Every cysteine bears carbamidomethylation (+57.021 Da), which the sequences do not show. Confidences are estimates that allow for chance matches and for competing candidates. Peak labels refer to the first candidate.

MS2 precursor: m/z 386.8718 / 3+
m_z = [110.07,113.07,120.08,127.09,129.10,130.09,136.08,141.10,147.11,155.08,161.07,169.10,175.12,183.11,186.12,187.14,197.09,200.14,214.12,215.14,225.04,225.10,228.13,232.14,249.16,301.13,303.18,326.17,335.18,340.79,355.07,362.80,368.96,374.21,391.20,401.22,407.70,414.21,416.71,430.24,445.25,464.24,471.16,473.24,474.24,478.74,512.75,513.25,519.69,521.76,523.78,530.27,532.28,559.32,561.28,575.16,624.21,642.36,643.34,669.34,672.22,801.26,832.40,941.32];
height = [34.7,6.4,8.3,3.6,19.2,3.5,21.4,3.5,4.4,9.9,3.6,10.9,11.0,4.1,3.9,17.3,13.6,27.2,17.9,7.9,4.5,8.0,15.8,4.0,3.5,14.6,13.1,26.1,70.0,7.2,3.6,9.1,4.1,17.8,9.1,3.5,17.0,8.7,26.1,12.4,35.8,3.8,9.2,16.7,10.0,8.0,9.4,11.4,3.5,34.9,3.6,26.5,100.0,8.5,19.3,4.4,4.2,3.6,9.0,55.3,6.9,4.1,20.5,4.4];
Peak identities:
- 110.07: immonium H
- 136.08: immonium Y
- 175.12: y1
- 186.12: a2
- 197.09: b2-NH3
- 200.14: int(NL-CO)
- 214.12: b2
- 225.10: int(HS)
- 228.13: int(NL)
- 232.14: y2
- 301.13: int(YH)
- 303.18: y3
- 326.17: y7-H2O++
- 335.18: y7++
- 374.21: y4
- 391.20: int(NLY)
- 407.70: y8-H2O++
- 414.21: int(LYH)
- 416.71: y8++
- 445.25: y5
- 464.24: b9++
- 473.24: y9++
- 521.76: y10-NH3++
- 530.27: y10++
- 532.28: y6
- 669.34: y7
- 832.40: y8
Top hit: VNLYHSAAAGR 99%
Mods: none
Formula: C50H79N17O15
Error: -0.5 ppm
Bonds covered: 10 of 10
Species: Homo sapiens
Stretches of unproven order: none

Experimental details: Sample: Homo sapiens. The technique used to fragment the peptides was HCD.